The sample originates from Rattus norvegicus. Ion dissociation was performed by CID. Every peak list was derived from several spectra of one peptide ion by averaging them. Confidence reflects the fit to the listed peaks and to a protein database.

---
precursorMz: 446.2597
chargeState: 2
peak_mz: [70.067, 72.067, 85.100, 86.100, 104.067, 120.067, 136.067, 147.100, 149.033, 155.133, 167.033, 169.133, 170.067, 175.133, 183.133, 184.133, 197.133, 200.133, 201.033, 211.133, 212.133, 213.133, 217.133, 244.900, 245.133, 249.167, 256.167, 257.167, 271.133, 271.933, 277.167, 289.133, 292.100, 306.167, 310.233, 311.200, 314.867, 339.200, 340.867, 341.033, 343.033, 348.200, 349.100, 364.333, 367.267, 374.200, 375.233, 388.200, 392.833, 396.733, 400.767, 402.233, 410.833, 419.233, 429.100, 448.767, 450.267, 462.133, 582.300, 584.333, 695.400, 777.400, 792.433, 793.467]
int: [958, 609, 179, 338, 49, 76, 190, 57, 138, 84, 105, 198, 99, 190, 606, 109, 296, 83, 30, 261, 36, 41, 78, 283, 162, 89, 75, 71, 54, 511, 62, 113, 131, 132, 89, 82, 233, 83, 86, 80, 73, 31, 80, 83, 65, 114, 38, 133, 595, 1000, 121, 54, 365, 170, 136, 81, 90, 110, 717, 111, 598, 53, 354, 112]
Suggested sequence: VPLYIMR
Probability correct: 99%
Modified residues: none
Calculated mass: 890.5048 Da
Residues the ladder does not order: M6-R7
Peaks accounted for: y2 (306.167); y3 (419.233); y4 (582.300); y5 (695.400); y5(2+) (348.200); y6 (792.433); y6(2+) (396.733); b2 (197.133); y2-NH3 (289.133); y3-NH3 (402.233); y6-NH3(2+) (388.200); a2 (169.133); imm P (70.067); imm L/I (86.100)